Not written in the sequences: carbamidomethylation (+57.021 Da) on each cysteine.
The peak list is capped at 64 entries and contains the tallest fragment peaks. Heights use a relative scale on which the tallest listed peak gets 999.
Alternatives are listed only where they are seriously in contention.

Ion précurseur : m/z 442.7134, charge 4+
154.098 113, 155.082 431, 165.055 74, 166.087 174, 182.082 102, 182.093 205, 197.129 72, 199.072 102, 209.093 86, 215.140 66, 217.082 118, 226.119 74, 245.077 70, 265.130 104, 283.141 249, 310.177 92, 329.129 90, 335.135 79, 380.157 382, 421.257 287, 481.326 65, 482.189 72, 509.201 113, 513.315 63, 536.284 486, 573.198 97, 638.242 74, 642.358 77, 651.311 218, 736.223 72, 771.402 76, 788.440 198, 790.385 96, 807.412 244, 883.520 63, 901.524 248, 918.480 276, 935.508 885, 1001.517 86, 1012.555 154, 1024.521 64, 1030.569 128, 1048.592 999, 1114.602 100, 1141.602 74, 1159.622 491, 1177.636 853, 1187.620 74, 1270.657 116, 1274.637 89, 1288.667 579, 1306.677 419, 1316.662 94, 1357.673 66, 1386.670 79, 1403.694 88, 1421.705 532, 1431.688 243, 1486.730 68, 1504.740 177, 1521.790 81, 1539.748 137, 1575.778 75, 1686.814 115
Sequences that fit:
1. QAM[Oxidation]DEEIKRDDRVF, 99%
Formula: C73H118N22O27S; Calculated monoisotopic mass: 1766.8257 Da; Mass error: -0.7 ppm; Intensity explained: 63%; Bonds covered: 10 of 13; Source protein: Pyruvate dehydrogenase E1 component subunit beta, mitochondrial (pdhb-1, O44451); Location: 33-46; Observed mass: 1766.824 Da; Termini: one end was not made by the enzyme
Fragment ions: [(166.087, "y1"), (182.093, "b2-H2O"), (217.082, "internal-DE-CO"), (245.077, "internal-DE"), (283.141, "b3-CH4SO"), (329.129, "b3-H2O"), (421.257, "y3"), (513.315, "internal-IKRD"), (536.284, "y4"), (573.198, "b5-H2O"), (651.311, "y5"), (790.385, "y6-NH3"), (807.412, "y6"), (918.480, "y7-NH3"), (935.508, "y7"), (1048.592, "y8"), (1159.622, "y9-H2O"), (1177.636, "y9"), (1288.667, "y10-H2O"), (1306.677, "y10"), (1403.694, "y11-H2O"), (1421.705, "y11"), (1504.740, "y12-CH4SO"), (1575.778, "y13-CH4SO")]

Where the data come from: The sample material stems from Caenorhabditis elegans. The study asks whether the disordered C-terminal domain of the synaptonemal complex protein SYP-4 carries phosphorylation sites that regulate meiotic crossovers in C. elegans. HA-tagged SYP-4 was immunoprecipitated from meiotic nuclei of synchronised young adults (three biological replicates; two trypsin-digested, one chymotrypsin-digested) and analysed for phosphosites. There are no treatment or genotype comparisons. Recorded for this sample: strain: syp-4::ha(ie29); gfp::cosa-1(meIs8); genotype: HA-tagged SYP-4, GFP-tagged COSA-1; material: meiotic nuclei from germline; time: young adult (48 hours after L1); medium: peptone-enriched nematode growth medium with E. coli OP50; treatment: bait: anti-HA antibody (SYP-4::HA); extract: anti-HA immunoprecipitation, in-gel digestion. The peptides result from digestion with chymotrypsin.